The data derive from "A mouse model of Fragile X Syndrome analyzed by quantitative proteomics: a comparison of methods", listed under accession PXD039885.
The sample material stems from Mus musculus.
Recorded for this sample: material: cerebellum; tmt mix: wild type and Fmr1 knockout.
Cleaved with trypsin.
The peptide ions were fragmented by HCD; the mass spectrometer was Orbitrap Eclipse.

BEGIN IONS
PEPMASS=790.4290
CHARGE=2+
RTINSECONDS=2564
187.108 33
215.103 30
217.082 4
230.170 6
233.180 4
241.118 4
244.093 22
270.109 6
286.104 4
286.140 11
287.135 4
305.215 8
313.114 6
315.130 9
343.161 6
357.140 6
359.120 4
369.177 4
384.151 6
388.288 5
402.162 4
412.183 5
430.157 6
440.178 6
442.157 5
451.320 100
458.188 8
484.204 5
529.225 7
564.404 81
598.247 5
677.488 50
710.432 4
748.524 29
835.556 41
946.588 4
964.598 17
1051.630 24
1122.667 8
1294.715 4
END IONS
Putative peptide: DVAGDASESALLK[TMTpro], probability 99%
Mods: a TMTpro tag on K13; Monoisotopic mass: 1578.8426 Da; Precursor error: +0.6 ppm; Share of listed intensity explained: 85%; Cleavages seen: 11 of 12; Species: Mus musculus; Neutral mass: 1578.843 Da; Order taken from the database: D1-V2
Peaks accounted for: a2 187.108; b2 215.103; internal-SE 217.082; internal-AGD 244.093; b3 286.140; tag ion 305.215; internal-AGDA 315.130; b4 343.161; b5-H2O 440.178; y1 451.320; b5 458.188; b6 529.225; y2 564.404; b7-H2O 598.247; y3 677.488; y4 748.524; y5 835.556; y6-H2O 946.588; y6 964.598; y7 1051.630; y8 1122.667; y10 1294.715